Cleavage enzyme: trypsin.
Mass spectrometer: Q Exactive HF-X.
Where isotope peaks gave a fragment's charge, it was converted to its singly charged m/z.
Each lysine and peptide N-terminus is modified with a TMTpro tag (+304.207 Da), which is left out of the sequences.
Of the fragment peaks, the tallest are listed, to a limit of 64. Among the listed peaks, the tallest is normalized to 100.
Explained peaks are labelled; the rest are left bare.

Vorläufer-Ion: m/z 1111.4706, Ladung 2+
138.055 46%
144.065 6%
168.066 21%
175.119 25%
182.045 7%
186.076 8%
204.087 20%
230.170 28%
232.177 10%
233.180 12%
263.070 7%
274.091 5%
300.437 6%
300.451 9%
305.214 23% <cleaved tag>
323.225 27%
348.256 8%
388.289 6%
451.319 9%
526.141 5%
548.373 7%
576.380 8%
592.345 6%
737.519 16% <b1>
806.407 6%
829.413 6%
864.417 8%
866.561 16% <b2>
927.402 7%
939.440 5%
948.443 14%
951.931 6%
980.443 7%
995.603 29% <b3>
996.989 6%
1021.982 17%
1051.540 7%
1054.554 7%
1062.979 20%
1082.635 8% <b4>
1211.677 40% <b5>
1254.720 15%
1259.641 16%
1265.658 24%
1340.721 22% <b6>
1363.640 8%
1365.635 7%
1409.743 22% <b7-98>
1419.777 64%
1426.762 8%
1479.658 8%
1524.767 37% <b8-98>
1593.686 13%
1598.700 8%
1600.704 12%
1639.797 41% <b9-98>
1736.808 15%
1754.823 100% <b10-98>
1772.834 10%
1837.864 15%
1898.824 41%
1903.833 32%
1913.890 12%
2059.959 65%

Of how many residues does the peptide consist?
13 residues in total.

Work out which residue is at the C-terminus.
F (phenylalanine).

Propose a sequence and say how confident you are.
KEESEES[Phospho]DDDM[Oxidation]GF (99%)

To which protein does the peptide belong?
Large ribosomal subunit protein P2 (RPLP2, P05387), residues 99 to 111 (shared; other genes: 1).